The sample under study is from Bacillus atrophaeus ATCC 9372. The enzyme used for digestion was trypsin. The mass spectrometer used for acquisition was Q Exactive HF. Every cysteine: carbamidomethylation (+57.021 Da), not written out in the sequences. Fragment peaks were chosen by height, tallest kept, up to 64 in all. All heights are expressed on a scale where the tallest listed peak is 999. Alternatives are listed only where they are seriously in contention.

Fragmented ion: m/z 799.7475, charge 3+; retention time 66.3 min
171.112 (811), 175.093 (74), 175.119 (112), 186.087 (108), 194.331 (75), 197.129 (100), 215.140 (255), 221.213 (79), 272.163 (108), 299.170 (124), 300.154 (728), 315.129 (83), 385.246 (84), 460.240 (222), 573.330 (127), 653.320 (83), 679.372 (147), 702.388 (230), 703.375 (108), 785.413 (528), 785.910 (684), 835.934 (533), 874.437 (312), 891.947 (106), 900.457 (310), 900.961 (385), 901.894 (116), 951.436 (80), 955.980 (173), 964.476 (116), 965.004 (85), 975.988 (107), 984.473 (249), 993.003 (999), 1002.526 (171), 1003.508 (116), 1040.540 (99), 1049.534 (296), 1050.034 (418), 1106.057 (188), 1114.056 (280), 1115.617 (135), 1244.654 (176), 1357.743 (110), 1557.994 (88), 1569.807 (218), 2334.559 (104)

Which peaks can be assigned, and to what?
171.112 b2+, 175.119 y1+, 186.087 int GQ, 272.163 a3+, 299.170 int IGQ, 300.154 b3+, 315.129 int GQE, 679.372 y12++, 702.388 y6+, 785.413 y14++, 785.910 y14++ iso1, 835.934 y15++, 874.437 y8+, 891.947 y16-NH3++, 900.457 y16++, 900.961 y16++ iso1, 955.980 y17-NH3++, 964.476 y17++, 984.473 y18-NH3++, 993.003 y18++, 1002.526 y9+, 1040.540 y19-H2O++, 1049.534 y19++, 1050.034 y19++ iso1, 1114.056 y20++, 1115.617 y10+, 1244.654 y11+, 1357.743 y12+, 1569.807 y14+

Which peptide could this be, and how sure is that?
- AVEIGQETPDIELKGDNGEKVR	0.99

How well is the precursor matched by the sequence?
By calculation the m/z is 799.7467, which means an error of +1.0 ppm.